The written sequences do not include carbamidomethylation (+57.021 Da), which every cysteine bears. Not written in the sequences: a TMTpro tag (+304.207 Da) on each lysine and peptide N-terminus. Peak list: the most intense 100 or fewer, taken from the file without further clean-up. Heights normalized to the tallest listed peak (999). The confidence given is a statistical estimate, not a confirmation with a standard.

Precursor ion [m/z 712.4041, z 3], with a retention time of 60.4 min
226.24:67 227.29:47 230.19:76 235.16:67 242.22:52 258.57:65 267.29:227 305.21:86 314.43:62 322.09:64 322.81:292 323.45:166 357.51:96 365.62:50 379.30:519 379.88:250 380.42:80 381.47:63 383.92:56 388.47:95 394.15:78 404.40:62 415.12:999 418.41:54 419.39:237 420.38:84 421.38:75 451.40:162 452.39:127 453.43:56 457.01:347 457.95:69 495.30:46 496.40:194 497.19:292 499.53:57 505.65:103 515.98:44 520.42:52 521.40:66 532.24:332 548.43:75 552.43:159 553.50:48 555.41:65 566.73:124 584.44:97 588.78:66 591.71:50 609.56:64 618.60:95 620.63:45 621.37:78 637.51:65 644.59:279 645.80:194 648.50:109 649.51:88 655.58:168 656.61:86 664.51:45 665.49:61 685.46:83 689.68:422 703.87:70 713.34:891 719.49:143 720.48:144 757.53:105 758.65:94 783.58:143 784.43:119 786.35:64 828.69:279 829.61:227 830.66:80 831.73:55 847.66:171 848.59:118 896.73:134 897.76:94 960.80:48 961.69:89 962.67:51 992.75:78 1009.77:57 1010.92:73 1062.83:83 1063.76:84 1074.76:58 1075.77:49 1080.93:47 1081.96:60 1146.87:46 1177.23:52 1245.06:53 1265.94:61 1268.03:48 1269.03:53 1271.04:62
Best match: NPQLAYALLQAQVVM[+15.9949]R
Confidence: 0.99
Other candidates: -
Matched intensity: 32%
Bonds covered: 10 of 15
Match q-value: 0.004
Cleavage: one end was not made by the enzyme
Peak identities:
520.42,y4
648.50,y5
719.49,y6
847.66,y7
960.80,y8
689.68,y12^2+
419.39,b1
644.59,b3
757.53,b4
379.30,b4^2+
828.69,b5
415.12,b5^2+
1062.83,b7
532.24,b7^2+
404.40,y3-17
420.38,b1 M+1
848.59,y7 M+1

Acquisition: Organism(s): Mus musculus. Sample details: material: cerebellum; tmt mix: wild type and Fmr1 knockout. The proteins were cleaved with trypsin. The instrument in this experiment was Orbitrap Eclipse; ions were fragmented by HCD. MS2 resolution: low (0.5 m/z tolerance).